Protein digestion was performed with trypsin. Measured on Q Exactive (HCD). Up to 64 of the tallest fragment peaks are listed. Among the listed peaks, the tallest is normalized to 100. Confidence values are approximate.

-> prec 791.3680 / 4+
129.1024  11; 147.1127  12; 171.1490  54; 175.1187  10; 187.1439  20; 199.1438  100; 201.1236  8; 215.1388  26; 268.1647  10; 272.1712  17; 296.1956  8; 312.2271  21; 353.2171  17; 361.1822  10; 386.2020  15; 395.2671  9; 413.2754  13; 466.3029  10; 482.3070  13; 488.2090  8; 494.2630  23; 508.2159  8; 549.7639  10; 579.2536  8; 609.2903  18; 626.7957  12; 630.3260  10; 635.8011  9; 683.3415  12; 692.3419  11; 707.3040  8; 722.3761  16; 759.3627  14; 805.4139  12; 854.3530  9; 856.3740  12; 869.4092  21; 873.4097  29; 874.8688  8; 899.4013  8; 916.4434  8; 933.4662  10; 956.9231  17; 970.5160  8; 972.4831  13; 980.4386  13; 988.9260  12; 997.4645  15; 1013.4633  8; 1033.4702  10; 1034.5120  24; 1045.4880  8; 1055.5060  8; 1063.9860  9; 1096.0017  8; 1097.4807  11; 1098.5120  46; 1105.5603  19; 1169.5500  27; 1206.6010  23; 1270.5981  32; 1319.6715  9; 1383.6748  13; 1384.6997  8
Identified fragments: 175.1187 -> y1, 361.1822 -> y3, 386.2020 -> b3, 508.2159 -> y4, 579.2536 -> y5, 630.3260 -> b5, 707.3040 -> y6, 759.3627 -> b6, 854.3530 -> y7, 856.3740 -> b7-NH3, 873.4097 -> b7, 874.8688 -> y15++, 956.9231 -> y17-CH4SO++, 972.4831 -> b8, 988.9260 -> y17++, 1013.4633 -> y18-CH4SO++, 1033.4702 -> y10-CH4SO, 1045.4880 -> y18++, 1055.5060 -> b9-H2O, 1063.9860 -> y19-CH4SO++, 1096.0017 -> y19++, 1097.4807 -> y10
Top candidate: KQEPFENVTLDIEEQHQGSVM(ox)QAM(ox)GER (99%)
Mods: oxidation on M21 and oxidation on M24; Elemental formula: C131H208N38O49S2; Theoretical neutral mass: 3161.4394 Da; Precursor error: +1.1 ppm; Share of listed intensity explained: 24%; Backbone bonds with an ion: 15 of 26